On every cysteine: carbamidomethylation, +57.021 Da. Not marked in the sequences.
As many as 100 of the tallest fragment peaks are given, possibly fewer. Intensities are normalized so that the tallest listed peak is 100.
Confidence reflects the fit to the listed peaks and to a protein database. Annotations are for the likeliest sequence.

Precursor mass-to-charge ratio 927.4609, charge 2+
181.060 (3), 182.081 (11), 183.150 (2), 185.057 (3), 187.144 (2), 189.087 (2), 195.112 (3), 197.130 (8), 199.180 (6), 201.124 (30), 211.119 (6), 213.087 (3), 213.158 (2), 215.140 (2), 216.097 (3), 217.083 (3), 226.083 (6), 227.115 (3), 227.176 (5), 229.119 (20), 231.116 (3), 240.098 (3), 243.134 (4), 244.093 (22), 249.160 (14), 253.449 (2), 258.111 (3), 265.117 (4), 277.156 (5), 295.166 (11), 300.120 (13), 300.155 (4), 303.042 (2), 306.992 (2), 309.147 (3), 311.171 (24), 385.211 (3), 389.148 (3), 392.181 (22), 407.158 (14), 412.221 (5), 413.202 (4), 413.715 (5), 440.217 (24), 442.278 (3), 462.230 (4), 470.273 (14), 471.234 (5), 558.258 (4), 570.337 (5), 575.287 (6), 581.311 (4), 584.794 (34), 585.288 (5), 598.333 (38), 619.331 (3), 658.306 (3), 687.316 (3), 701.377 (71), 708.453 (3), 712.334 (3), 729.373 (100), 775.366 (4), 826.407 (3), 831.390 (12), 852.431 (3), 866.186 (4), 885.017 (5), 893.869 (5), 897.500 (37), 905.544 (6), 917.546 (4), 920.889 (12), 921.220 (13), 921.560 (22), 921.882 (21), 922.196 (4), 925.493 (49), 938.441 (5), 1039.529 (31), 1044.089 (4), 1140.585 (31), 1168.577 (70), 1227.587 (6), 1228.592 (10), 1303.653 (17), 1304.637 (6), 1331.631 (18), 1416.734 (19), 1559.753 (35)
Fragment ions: 182.081 (y1 +Y), 295.166 (y2 +L), 470.273 (b4), 598.333 (b5 +Q), 729.373 (b6 +M), 413.715 (b7 2+ +P), 925.493 (b8 +V), 1039.529 (b9 +N), 1168.577 (b10 +E), 584.794 (b10 2+), 1331.631 (b11 +Y), 1559.753 (b13 +LD), 277.156 (y2-H2O), 392.181 (y3-H2O), 211.119 (b2-NH3), 581.311 (b5-NH3), 442.278 (a4), 570.337 (a5), 701.377 (a6), 897.500 (a8), 1140.585 (a10), 1303.653 (a11), 197.130 (internal-PV), 201.124 (internal-LD-CO), 215.140 (internal-LE-CO), 216.097 (internal-NE-CO), 226.083 (internal-NE-H2O), 229.119 (internal-LD), 240.098 (internal-EQ-H2O), 243.134 (internal-LE), 244.093 (internal-NE), 258.111 (internal-EQ), 311.171 (internal-PVN), 389.148 (internal-EQM), 407.158 (internal-NEY), 440.217 (internal-PVNE)
Possible sequences:
- ARLEQMPVNEYLDLY - 0.99
Formula: C83H128N20O26S
Calculated monoisotopic mass: 1852.9029 Da
Precursor error: +2.3 ppm
Bond coverage: 10 of 14
Peptide ends: one end was not made by the enzyme
Order not fixed by the main ion series: A1-E4, L12-D13

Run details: The sample: organism: Escherichia coli prey with Bdellovibrio bacteriovorus predator; strain: B. bacteriovorus HD100 Δbd0875 on E. coli S17-1; material: empty bdelloplasts enriched by Percoll gradient; genotype: predator deletion of bd0875 (MIDAS adhesin). Proteins were subjected to digestion with trypsin. MS2 spectra: HCD, acquired on Q Exactive.